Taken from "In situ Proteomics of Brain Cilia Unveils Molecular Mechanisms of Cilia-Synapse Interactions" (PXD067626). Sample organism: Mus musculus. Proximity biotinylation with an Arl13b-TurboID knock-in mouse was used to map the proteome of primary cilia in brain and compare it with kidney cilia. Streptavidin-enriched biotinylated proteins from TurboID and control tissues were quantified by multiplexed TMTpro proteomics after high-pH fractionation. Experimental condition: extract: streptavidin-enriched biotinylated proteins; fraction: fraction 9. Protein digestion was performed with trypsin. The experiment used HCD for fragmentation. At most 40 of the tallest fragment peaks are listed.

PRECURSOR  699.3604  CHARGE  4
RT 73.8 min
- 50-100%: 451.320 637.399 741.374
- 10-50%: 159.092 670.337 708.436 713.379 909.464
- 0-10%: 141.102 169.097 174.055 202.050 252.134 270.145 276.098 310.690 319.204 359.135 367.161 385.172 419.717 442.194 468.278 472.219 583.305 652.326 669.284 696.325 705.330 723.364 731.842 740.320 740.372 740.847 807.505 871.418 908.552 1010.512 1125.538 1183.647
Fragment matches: int(AP-CO) (141.102) | W immonium (159.092) | int(AP) (169.097) | int(PAT-H2O) (252.134) | int(PAT) (270.145) | int(GW[Dioxidation]) (276.098) | y2-NH3^2 (310.690) | y2^2 (319.204) | int(PATD) (385.172) | int(PATDG) (442.194) | y1 (451.320) | b1 (468.278) | b2 (583.305) | y2 (637.399) | b3-H2O (652.326) | b3 (670.337) | y3 (708.436) | a4 (713.379) | b4-H2O (723.364) | b4 (741.374) | y4 (807.505) | y5 (908.552) | b6 (909.464) | b7 (1010.512) | b8 (1125.538) | y7 (1183.647)
Best hit: [TMTpro]-YDSAPATDGSGTALGW[Dioxidation]TVAWK[TMTpro]
Probability correct: 0.85
Other possibilities: other (prob. 0.15)
PTMs: a TMTpro tag on the N-terminus, dioxidation on W16 and a TMTpro tag on K21 | Monoisotopic mass: 2793.4107 Da | Error: +0.7 ppm | Backbone bonds with an ion: 13 of 20 | Protein match: Streptavidin (P22629) | Taxon: Streptomyces avidinii